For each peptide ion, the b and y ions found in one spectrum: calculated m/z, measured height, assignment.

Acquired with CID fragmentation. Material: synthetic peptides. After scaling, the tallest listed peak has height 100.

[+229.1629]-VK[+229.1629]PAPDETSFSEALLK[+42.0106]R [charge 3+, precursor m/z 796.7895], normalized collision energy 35
229.658 [2] = y3 2+; 329.239 [9] = b1; 343.752 [39] = b2 2+; 345.224 [6] = y2; 386.240 [2] = y6 2+; 392.278 [2] = b3 2+; 427.797 [13] = b4 2+; 429.756 [2] = y7 2+; 458.309 [9] = y3; 476.323 [3] = b5 2+;
503.290 [1] = y8 2+; 533.837 [60] = b6 2+; 546.806 [5] = y9 2+; 571.393 [11] = y4; 597.330 [3] = y10 2+; 598.358 [26] = b7 2+; 642.430 [19] = y5; 648.882 [27] = b8 2+; 661.851 [5] = y11 2+; 686.497 [14] = b2;
692.398 [23] = b9 2+; 719.365 [6] = y12 2+; 765.932 [100] = b10 2+; 767.891 [6] = y13 2+; 771.472 [18] = y6; 803.410 [3] = y14 2+; 809.448 [10] = b11 2+; 851.936 [4] = y15 2+; 854.586 [12] = b4; 858.504 [27] = y7;
873.969 [26] = b12 2+; 909.488 [34] = b13 2+; 951.639 [10] = b5; 966.030 [22] = b14 2+; 1005.573 [25] = y8; 1022.572 [15] = b15 2+; 1030.565 [18] = y16 2+; 1066.666 [3] = b6; 1092.605 [16] = y9; 1107.625 [45] = b16 2+;
1193.652 [7] = y10; 1195.709 [3] = b7; 1296.756 [1] = b8; 1322.695 [16] = y11; 1437.722 [11] = y12; 1534.775 [6] = y13; 1605.812 [1] = y14; 1702.865 [4] = y15

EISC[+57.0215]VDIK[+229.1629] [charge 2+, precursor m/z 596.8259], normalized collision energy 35
243.134 [3] = b2; 330.166 [3] = b3; 352.231 [2] = y4 2+; 376.276 [100] = y1; 432.247 [8] = y5 2+; 475.763 [42] = y6 2+; 489.360 [34] = y2; 490.197 [16] = b4; 532.305 [8] = y7 2+; 589.265 [9] = b5;
604.387 [74] = y3; 703.455 [29] = y4; 704.292 [19] = b6; 817.376 [27] = b7; 863.486 [8] = y5; 950.518 [16] = y6

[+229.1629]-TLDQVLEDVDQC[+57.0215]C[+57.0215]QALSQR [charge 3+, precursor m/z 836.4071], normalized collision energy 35
303.178 [10] = y2; 331.218 [3] = b1; 390.210 [100] = y3; 431.714 [1] = y7 2+; 444.302 [8] = b2; 503.294 [34] = y4; 511.729 [7] = y8 2+; 559.329 [6] = b3; 574.331 [30] = y5; 575.758 [13] = y9 2+;
633.272 [17] = y10 2+; 682.806 [7] = y11 2+; 687.387 [11] = b4; 702.389 [18] = y6; 740.319 [8] = y12 2+; 786.456 [41] = b5; 804.841 [38] = y13 2+; 861.383 [7] = y14 2+; 862.420 [21] = y7; 899.540 [23] = b6;
910.917 [3] = y15 2+; 974.946 [3] = y16 2+; 1022.451 [17] = y8; 1028.583 [27] = b7; 1032.460 [4] = y17 2+; 1089.002 [4] = y18 2+; 1143.609 [15] = b8; 1150.509 [6] = y9; 1242.678 [30] = b9; 1265.536 [13] = y10;
1357.705 [10] = b10; 1485.763 [15] = b11; 1645.794 [4] = b12